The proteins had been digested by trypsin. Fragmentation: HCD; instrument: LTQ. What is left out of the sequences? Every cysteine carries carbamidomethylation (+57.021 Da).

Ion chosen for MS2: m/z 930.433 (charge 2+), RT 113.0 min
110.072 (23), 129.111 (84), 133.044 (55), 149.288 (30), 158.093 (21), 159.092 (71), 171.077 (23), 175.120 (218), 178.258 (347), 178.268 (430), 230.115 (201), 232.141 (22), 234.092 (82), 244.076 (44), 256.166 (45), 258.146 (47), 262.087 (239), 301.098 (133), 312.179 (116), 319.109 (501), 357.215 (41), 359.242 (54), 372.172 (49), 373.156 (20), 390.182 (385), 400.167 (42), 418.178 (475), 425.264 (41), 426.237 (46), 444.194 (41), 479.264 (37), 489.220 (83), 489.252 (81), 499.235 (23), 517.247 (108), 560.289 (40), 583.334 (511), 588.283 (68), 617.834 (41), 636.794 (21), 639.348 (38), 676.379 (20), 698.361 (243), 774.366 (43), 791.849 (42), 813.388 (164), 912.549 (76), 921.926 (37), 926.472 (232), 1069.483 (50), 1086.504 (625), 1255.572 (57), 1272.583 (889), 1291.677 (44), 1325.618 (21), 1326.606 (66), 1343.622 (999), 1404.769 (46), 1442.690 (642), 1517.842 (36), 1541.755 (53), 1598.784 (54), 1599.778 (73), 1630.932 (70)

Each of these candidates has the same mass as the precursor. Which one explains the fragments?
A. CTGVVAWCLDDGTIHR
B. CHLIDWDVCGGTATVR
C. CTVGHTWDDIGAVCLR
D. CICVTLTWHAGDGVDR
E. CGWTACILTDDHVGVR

A: CTGVVAWCLDDGTIHR.

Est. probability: 99%
Peak labels: 110.072 -> Imm-H, 133.044 -> a1, 158.093 -> y1-NH3, 159.092 -> Imm-W, 175.120 -> y1, 234.092 -> a2, 244.076 -> b2-H2O, 256.166 -> int. GVV, 258.146 -> int. TGV, 262.087 -> b2, 301.098 -> b3-H2O, 312.179 -> y2, 319.109 -> b3, 357.215 -> int. TGVV, 390.182 -> a4, 400.167 -> b4-H2O, 418.178 -> b4, 425.264 -> y3, 489.252 -> a5, 499.235 -> b5-H2O, 517.247 -> b5, 560.289 -> a6, 583.334 -> y5, 588.283 -> b6, 636.794 -> y10 2+, 698.361 -> y6, 774.366 -> b7, 813.388 -> y7, 921.926 -> p-NH3 2+, 926.472 -> y8, 1069.483 -> y9-NH3, 1086.504 -> y9, 1272.583 -> y10, 1325.618 -> y11-H2O, 1326.606 -> y11-NH3, 1343.622 -> y11, 1442.690 -> y12, 1541.755 -> y13, 1598.784 -> y14, 1599.778 -> y14 13C